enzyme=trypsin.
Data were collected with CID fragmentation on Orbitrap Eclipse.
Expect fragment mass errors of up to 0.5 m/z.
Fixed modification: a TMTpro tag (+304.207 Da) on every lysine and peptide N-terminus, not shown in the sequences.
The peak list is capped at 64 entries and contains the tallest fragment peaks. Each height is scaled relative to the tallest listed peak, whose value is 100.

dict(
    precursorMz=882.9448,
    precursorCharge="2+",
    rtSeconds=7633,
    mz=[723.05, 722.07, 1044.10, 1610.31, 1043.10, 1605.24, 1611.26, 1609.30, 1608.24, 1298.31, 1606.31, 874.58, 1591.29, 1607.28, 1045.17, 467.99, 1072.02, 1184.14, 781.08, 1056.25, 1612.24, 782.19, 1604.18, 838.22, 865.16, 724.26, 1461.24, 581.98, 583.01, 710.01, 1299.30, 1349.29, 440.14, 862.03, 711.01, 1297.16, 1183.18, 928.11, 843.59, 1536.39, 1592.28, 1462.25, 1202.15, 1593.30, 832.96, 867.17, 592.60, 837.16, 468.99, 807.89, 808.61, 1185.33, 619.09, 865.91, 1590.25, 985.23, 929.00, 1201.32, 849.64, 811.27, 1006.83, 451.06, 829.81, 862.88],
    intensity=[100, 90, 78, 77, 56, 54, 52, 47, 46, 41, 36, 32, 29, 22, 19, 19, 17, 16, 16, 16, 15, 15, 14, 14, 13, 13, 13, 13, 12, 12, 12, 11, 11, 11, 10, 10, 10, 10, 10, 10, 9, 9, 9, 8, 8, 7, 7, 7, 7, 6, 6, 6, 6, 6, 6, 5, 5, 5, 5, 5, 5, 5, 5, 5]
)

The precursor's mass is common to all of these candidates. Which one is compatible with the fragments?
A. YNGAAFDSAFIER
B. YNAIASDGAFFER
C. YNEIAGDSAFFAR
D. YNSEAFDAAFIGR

It's A: YNGAAFDSAFIER. Series b and y, matched ions: 13 for A, 9 for B, 6 for C and 6 for D.

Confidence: 98%
Peak assignments: 722.07 is y6, 1043.10 is b7, 874.58 is precursor-NH3++, 467.99 is b1, 781.08 is b5, 1461.24 is b11, 581.98 is b2, 710.01 is b4, 440.14 is a1, 1297.16 is y12, 1183.18 is y11 or b9-H2O, 928.11 is b6, 1462.25 is b11 M+1, 837.16 is y7, 468.99 is b1 M+1, 929.00 is b6 M+1, 1201.32 is b9